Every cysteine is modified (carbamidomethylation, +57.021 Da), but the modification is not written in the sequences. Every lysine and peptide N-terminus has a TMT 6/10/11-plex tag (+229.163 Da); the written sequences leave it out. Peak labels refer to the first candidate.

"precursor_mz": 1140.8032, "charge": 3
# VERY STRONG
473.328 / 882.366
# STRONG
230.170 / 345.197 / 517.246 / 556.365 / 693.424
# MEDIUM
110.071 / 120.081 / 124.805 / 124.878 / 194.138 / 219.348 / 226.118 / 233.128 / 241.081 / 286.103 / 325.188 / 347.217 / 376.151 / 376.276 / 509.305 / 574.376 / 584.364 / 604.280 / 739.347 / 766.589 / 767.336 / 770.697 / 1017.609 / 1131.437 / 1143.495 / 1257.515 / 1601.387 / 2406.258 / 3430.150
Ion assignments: 376.28: y1 +K, 473.33: y2 +P, 345.20: b1 +D, 517.25: b3 +GD, 604.28: b4 +S, 767.34: b5 +Y, 882.37: b6 +D, 1257.52: b9 +PYD, 556.37: y3-H3PO4, 693.42: y4-H3PO4, 347.22: y4-H3PO4^2, 1017.61: y7-H3PO4, 509.31: y7-H3PO4^2, 1131.44: y16-NH3^2, 739.35: a5, 226.12: int(PQ), 325.19: int(PQV), 376.15: int(YDP), 110.07: imm H, 120.08: imm F, 230.17: tag ion
Proposed sequence: DGDSYDPYDFS(ph)DTEEEMPQVHT(ph)PK
Conf.: 0.50
Other possibilities: DGDSYDPYDFSDT(ph)EEEMPQVHT(ph)PK - 0.35
The fragments leave the site open.

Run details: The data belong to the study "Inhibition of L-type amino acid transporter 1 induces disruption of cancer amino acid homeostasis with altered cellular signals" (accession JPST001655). This sample is of Homo sapiens origin. Sample details: material: biliary tract cancer cells; strain: KKU-100; time: 30 min; extract: Fe(III)-IMAC phosphopeptide enrichment. Enzyme used for proteolysis: trypsin. Acquisition instrument: Q Exactive.